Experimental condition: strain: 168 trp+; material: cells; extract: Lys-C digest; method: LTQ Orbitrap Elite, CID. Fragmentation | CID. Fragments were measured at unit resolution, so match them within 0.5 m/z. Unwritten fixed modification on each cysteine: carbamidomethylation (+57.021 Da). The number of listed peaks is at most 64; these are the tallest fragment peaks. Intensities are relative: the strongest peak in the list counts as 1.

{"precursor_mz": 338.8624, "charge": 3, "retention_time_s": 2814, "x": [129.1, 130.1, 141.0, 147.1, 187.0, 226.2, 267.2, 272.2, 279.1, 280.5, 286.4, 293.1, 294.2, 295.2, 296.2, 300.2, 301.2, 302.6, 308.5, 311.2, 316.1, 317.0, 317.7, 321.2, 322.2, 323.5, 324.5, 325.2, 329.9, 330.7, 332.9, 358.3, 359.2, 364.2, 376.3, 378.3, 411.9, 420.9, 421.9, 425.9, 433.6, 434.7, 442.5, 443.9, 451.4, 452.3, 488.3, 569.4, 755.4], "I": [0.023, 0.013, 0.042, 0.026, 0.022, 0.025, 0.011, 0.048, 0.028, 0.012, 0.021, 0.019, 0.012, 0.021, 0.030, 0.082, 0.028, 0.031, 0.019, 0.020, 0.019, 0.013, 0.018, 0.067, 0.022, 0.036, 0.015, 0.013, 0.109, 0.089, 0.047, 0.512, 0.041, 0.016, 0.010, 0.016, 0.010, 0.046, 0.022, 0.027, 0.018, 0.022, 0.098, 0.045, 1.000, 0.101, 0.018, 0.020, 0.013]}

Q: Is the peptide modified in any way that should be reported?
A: None.

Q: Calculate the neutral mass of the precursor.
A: 1013.565 Da [(m/z − 1.00728) × 3].

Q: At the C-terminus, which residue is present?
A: Residue: lysine (K).

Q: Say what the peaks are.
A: y1 147.1; y6++ 358.3; y7++ 451.4; b2 300.2; b4++ 286.4; b5++ 329.9; b7++ 434.7; y1-H2O 129.1; y7-H2O++ 442.5; a2 272.2

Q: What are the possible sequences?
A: LWDRSPLK [99%]